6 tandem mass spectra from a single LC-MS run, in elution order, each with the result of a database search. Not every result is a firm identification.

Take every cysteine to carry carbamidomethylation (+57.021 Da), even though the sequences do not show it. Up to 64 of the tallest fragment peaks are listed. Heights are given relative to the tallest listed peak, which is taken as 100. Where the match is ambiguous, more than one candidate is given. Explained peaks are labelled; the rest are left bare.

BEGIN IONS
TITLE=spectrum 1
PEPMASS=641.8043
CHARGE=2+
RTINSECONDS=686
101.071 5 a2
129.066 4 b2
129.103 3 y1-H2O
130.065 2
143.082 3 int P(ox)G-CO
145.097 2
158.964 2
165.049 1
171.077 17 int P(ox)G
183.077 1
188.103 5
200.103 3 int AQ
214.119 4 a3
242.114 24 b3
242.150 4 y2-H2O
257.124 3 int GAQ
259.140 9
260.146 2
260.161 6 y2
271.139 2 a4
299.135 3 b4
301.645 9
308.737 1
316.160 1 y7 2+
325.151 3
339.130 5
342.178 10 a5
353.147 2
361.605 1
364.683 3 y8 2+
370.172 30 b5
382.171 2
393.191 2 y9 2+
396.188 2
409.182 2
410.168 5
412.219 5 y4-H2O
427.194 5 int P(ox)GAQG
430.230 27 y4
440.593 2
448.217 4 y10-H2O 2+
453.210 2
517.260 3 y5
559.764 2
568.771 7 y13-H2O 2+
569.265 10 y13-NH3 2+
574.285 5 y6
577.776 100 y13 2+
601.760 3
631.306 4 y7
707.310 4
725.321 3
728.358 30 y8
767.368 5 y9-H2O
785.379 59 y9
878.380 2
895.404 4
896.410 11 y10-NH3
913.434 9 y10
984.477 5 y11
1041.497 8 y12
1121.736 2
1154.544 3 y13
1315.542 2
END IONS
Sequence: GAP(ox)GAQGPGGSP(ox)GP(ox)K, more likely than not
Observed mass: 1281.594 Da

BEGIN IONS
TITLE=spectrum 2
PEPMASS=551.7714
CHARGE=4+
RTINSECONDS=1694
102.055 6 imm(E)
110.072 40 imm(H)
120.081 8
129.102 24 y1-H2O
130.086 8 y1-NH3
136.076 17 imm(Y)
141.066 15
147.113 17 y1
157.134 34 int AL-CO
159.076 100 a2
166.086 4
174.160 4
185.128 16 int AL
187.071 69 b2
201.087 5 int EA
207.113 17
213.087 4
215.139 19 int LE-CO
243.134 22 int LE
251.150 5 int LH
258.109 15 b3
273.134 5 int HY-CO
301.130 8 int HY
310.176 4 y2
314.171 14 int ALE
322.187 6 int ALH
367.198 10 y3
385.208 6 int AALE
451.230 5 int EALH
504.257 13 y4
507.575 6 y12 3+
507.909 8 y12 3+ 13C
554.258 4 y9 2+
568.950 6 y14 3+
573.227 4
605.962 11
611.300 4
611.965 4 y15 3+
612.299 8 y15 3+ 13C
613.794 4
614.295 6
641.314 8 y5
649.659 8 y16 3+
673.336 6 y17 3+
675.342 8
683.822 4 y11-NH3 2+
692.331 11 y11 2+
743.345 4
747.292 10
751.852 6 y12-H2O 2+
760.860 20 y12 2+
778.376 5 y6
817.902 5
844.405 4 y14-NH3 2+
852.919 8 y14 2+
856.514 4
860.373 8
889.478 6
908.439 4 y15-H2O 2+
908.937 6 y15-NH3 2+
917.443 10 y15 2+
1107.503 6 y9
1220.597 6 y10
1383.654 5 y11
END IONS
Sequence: DAALEALHYINTNHHHGYK, almost certain
PTMs: none
Formula: C98H142N30O29
Precursor error: +0.3 ppm
Explained intensity: 83%
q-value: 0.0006
Observed mass: 2203.056 Da

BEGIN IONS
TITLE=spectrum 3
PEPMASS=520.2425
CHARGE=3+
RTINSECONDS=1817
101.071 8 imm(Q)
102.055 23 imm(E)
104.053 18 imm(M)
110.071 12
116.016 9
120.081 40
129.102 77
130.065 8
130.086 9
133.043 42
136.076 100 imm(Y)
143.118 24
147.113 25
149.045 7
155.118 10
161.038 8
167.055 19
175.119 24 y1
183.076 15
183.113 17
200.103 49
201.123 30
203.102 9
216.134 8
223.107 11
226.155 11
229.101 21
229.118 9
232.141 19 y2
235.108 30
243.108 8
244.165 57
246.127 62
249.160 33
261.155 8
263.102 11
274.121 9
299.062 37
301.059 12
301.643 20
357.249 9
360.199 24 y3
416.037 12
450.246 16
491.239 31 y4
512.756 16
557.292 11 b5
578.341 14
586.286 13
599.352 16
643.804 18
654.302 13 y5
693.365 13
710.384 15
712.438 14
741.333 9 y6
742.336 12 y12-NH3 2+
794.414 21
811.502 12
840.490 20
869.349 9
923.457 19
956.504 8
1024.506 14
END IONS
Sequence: GEKELMESYMQGR picked at isotope +1, highly likely
PTMs: none
Formula: C64H104N18O23S2
Explained intensity: 22%
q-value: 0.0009
Observed mass: 1557.706 Da (M+1 peak)

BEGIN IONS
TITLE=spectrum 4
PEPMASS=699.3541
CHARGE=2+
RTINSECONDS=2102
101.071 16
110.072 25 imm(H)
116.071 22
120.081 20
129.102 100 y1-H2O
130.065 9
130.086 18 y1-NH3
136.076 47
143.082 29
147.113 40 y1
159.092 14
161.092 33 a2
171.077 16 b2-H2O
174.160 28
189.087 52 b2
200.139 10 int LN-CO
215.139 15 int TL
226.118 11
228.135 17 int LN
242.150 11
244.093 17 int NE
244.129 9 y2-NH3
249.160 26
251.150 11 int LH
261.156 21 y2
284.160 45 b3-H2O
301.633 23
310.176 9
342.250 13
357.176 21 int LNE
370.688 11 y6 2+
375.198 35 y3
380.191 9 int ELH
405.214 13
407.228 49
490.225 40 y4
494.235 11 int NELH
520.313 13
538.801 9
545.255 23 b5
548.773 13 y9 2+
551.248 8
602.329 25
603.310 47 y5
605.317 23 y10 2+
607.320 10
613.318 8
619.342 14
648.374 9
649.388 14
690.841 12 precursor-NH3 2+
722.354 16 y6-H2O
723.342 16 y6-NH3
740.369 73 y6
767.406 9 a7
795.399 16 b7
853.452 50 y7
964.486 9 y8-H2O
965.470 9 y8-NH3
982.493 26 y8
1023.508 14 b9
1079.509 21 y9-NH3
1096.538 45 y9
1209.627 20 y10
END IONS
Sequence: STLNELHLDNNK, almost certain
PTMs: none
Formula: C58H96N18O22
Precursor error: -0.7 ppm
Explained intensity: 69%
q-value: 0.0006
Observed mass: 1396.694 Da

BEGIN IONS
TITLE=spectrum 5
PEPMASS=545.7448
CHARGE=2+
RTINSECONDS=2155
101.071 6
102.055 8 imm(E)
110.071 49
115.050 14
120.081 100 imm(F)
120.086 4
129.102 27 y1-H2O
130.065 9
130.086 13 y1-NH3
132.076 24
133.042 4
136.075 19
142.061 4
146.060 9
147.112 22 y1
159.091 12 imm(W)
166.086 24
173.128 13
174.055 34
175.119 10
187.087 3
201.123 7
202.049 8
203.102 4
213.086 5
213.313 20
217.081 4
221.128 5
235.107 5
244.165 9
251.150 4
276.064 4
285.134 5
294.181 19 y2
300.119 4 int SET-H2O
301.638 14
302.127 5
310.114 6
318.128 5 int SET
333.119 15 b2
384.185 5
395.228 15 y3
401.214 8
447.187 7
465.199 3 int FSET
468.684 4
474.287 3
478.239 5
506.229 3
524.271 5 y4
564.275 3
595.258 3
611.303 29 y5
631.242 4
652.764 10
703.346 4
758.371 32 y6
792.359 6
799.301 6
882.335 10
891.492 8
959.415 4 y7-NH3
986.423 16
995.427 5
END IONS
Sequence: NW(diox)FSETFK, highly likely
PTMs: dioxidation on W2
Formula: C51H67N11O16
Precursor error: -1.5 ppm
Explained intensity: 41%
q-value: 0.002
Observed mass: 1089.475 Da

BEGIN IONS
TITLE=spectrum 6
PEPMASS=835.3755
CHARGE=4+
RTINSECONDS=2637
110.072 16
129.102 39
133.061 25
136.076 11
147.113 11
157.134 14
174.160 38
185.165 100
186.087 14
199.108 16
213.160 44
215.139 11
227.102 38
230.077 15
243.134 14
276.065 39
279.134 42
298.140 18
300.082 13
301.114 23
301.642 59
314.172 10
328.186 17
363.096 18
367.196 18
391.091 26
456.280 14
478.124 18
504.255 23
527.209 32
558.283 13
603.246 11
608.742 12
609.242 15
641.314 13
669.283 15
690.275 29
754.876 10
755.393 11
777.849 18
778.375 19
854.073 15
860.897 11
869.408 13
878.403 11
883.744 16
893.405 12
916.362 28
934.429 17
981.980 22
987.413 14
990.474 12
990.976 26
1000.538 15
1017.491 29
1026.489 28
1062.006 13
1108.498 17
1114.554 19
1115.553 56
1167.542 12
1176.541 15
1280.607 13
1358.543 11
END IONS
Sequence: not identified
Observed mass: 3337.473 Da

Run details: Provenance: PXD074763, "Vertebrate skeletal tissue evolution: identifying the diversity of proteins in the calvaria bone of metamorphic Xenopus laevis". Organism of origin: Xenopus laevis. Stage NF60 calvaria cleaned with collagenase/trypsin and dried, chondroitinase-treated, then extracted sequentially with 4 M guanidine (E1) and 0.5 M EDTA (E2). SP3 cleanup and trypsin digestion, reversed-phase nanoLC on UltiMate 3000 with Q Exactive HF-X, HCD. The sample: material: calvaria bone (frontoparietal); time: stage NF60 (metamorphic tadpole). For digestion, trypsin was used. Tandem mass spectra were obtained on Q Exactive HF-X by means of HCD fragmentation.